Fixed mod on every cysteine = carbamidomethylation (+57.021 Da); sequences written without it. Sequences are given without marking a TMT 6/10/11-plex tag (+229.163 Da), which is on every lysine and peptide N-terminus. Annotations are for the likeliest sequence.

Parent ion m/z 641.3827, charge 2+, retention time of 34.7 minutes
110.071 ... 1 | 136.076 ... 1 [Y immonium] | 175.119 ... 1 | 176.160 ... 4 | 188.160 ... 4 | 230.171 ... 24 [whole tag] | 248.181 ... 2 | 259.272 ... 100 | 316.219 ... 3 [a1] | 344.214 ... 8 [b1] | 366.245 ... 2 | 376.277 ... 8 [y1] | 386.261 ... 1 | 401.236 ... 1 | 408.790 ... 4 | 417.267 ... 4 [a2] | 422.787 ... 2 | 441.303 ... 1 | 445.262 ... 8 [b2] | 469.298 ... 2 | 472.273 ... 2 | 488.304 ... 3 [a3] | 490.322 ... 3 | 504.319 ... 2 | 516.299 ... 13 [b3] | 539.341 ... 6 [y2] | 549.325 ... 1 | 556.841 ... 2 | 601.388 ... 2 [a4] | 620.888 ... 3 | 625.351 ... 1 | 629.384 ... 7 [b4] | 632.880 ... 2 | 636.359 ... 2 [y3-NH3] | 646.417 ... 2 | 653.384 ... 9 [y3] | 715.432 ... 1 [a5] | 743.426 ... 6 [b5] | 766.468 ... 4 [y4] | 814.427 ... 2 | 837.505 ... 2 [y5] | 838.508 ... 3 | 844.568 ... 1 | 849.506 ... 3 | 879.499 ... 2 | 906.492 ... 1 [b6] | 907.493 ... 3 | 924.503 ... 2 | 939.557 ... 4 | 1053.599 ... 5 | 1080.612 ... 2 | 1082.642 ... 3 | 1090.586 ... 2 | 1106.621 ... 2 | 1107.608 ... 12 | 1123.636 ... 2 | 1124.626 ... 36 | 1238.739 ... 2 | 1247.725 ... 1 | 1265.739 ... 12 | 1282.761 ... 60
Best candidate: NTAINYK
Confidence: very high
Formula: C52[13C]8H98N12[15N]2O16 | Mass error: +1.1 ppm | From protein: Large ribosomal subunit assembly factor BipA (bipA, O07631) | Protein positions: 62-68 | Protein's organism: Bacillus subtilis | Stretches of unproven order: none

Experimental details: The sample is from Bacillus subtilis PY79. Sample details: strain: PY79; material: mature spores; extract: high pH reversed-phase peptide fraction; fraction: 5. enzyme=trypsin. The spectra were recorded on Orbitrap Fusion.